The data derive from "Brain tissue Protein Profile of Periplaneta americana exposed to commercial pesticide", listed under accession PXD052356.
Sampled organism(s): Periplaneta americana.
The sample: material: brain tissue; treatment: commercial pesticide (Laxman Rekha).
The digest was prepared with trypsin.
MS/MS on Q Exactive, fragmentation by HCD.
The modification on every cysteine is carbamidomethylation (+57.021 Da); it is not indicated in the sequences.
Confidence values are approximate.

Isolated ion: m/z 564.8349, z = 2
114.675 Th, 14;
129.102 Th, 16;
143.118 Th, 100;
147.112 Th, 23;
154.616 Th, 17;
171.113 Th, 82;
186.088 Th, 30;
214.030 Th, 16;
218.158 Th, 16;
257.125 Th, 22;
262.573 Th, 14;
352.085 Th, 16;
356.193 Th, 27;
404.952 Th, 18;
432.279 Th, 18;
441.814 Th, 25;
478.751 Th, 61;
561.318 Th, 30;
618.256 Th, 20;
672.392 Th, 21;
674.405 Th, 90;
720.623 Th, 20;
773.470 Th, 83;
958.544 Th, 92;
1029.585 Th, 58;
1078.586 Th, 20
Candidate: VAGQVLETALK
How sure: 99%
PTMs: none
Formula: C50H89N13O16
Calculated monoisotopic mass: 1127.6550 Da
Error: +0.2 ppm
Observed mass: 1127.655 Da
Residues the ladder does not order: G3-Q4, T8-L10
Peak labels:
y1 147.112
y4 432.279
y5 561.318
y6 674.405
y7 773.470
y9 958.544
y10 1029.585
b2 171.113
b4 356.193
y1-H2O 129.102
a2 143.118
internal GQ 186.088
internal AGQ 257.125